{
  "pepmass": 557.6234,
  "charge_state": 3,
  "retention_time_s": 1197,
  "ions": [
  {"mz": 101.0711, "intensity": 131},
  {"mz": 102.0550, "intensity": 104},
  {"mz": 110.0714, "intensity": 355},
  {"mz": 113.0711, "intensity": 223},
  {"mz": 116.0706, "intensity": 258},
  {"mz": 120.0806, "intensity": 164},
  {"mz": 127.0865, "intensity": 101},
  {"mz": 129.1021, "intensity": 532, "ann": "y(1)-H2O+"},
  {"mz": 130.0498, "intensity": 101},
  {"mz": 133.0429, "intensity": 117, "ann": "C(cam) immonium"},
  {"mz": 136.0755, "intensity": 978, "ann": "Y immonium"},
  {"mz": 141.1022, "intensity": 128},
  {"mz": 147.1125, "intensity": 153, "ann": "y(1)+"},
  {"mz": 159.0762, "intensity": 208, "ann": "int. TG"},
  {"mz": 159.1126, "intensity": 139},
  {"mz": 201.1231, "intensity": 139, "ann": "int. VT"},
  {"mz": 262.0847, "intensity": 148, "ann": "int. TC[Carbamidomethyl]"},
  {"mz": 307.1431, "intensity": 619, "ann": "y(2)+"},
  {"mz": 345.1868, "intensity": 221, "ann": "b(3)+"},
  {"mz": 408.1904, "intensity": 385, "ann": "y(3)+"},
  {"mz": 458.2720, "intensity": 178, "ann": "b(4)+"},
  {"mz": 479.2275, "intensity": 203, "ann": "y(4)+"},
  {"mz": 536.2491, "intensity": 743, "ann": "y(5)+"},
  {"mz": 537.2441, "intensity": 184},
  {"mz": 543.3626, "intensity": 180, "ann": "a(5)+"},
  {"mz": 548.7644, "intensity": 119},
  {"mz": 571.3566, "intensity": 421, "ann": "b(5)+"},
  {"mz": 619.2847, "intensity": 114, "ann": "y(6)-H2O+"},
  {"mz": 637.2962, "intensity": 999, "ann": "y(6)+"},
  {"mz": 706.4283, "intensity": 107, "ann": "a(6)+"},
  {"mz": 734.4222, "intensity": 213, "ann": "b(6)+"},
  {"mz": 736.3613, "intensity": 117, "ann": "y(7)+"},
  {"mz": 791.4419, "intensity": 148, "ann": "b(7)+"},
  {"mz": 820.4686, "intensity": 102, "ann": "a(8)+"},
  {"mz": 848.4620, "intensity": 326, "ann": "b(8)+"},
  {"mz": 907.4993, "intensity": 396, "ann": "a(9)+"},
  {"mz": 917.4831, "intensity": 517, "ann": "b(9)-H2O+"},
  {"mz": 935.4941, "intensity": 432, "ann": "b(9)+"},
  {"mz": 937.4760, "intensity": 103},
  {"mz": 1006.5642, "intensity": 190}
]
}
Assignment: STRIIYGGSVTGATC[Carbamidomethyl]K (confidence 99%)
Molecular formula: C70H119N21O24S; Theoretical neutral mass: 1669.8458 Da; Error: +1.6 ppm; Protein: Triosephosphate isomerase (TPI1, P60174); Protein positions: 204-219; Species: Homo sapiens; Observed mass: 1669.848 Da; Order not shown by the fragments: S1-R3

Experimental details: The biological material was derived from Homo sapiens. HLA-DQ was affinity purified with anti-DQ antibody SPV-L3, and peptides were acid eluted and desalted on C18 tips. Analysis used nano-LC on a PepMap C18 15 cm column with a 45 min gradient, Q Exactive data-dependent MS/MS, and MaxQuant label-free quantification. Sample details: strain: EBV-transformed B-lymphoblastoid cell line; material: cells; medium: RPMI with 10% fetal calf serum; extract: HLA-DQ bound peptides, anti-DQ affinity purification and acid elution; method: nano-LC C18, Q Exactive data-dependent acquisition, positive mode. Frag. method: HCD.